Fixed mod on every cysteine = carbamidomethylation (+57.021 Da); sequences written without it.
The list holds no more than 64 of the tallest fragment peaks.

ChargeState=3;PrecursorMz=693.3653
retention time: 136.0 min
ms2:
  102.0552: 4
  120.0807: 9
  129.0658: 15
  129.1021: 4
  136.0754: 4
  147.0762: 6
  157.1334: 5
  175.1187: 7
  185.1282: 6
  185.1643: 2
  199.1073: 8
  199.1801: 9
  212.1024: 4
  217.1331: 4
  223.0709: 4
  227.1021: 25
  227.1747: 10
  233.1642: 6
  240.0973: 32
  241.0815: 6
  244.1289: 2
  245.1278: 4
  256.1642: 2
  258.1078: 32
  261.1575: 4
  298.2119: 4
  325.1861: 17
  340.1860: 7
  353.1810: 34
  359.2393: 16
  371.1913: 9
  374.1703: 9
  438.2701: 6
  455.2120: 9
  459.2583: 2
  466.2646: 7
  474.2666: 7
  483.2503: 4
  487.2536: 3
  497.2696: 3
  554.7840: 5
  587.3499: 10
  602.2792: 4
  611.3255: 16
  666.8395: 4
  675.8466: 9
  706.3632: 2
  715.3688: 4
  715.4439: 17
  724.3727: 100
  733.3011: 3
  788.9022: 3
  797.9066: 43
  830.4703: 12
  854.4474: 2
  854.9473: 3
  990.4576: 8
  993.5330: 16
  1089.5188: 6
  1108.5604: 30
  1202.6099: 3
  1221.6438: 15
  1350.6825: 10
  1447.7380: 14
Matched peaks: 175.1187 y(1) +R; 359.2393 y(3) +AI; 474.2666 y(4) +D; 587.3499 y(5) +I; 715.4439 y(6) +K; 830.4703 y(7) +D; 993.5330 y(8) +Y; 497.2696 y(8)++; 1108.5604 y(9) +D; 554.7840 y(9)++; 1221.6438 y(10) +I; 611.3255 y(10)++; 1350.6825 y(11) +E; 675.8466 y(11)++; 1447.7380 y(12) +P; 724.3727 y(12)++; 797.9066 y(13)++ +F; 854.4474 y(14)++ +I; 258.1078 b(2) +EQ; 371.1913 b(3) +I; 666.8395 y(11)-H2O++; 715.3688 y(12)-H2O++; 788.9022 y(13)-H2O++; 240.0973 b(2)-H2O; 241.0815 b(2)-NH3; 353.1810 b(3)-H2O; 466.2646 b(4)-H2O; 102.0552 a(1); 157.1334 internal AI-CO; 185.1282 internal AI; 199.1073 internal PE-CO; 199.1801 internal II-CO; 217.1331 internal FP-CO; 227.1021 internal PE; 227.1747 internal II; 233.1642 internal IF-CO; 244.1289 internal DK; 245.1278 internal FP; 261.1575 internal IF; 340.1860 internal PEI; 374.1703 internal FPE; 455.2120 internal PEID; 487.2536 internal IFPE; 733.3011 internal PEIDYD; 120.0807 immonium F; 136.0754 immonium Y; 854.9473 y(14)++ M+1
Shortlist:
1) EQIIFPEIDYDKIDAIR: uncertain, 50%
2) EQIIFPEIDYDKIDALR: uncertain, 50%
These differ only by I and L, which have the same mass.
Neutral mass: 2077.074 Da

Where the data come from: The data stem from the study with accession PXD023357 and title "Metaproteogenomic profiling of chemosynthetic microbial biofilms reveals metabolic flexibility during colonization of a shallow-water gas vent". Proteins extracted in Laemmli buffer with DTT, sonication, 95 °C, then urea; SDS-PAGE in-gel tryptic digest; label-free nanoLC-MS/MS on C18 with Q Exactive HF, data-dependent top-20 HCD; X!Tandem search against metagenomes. Experimental condition: organism: microbial mat metagenome (Epsilon- and Gammaproteobacteria); material: filamentous microbial biofilm; setting: shallow-water marine gas vent, about 3 m depth; extract: total protein, Laemmli buffer and urea, in-gel trypsin digest; method: label-free nanoLC-MS/MS, C18, Q Exactive HF, data-dependent acquisition. Protein digestion was performed with trypsin.